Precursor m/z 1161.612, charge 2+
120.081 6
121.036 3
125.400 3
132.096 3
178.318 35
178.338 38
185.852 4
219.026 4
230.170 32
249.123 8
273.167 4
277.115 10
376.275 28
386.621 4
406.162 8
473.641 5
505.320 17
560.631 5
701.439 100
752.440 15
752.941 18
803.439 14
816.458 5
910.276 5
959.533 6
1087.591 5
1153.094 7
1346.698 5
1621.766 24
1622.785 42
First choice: FEELNADLFRGTLDPVEK[TMT6plex] 90%
Modified residues: a TMT 6/10/11-plex tag on K18; Calculated mass: 2321.2106 Da; Bonds covered: 7 of 17; Protein: Heat shock cognate 71 kDa protein (HSPA8, P11142); Location: 302-319; Observed mass: 2321.209 Da
Ion assignments:
120.081 6 Imm-F
121.036 3 ?
125.400 3 ?
132.096 3 ?
178.318 35 ?
178.338 38 ?
185.852 4 ?
219.026 4 ?
230.170 32 cleaved tag
249.123 8 a2
273.167 4 ?
277.115 10 b2
376.275 28 y1
386.621 4 ?
406.162 8 b3
473.641 5 ?
505.320 17 y2
560.631 5 ?
701.439 100 y4
752.440 15 y11(2+)
752.941 18 y11(2+)+i
803.439 14 ?
816.458 5 y5
910.276 5 ?
959.533 6 ?
1087.591 5 ?
1153.094 7 p-NH3(2+)
1346.698 5 ?
1621.766 24 b14
1622.785 42 ?

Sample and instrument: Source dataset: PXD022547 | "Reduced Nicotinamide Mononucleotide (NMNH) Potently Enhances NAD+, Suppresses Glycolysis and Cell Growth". The sample was taken from Homo sapiens. Conditions of this sample: material: cultured cells. Protease for the digest: trypsin. Fragmentation by HCD; spectra measured on Orbitrap Fusion Lumos.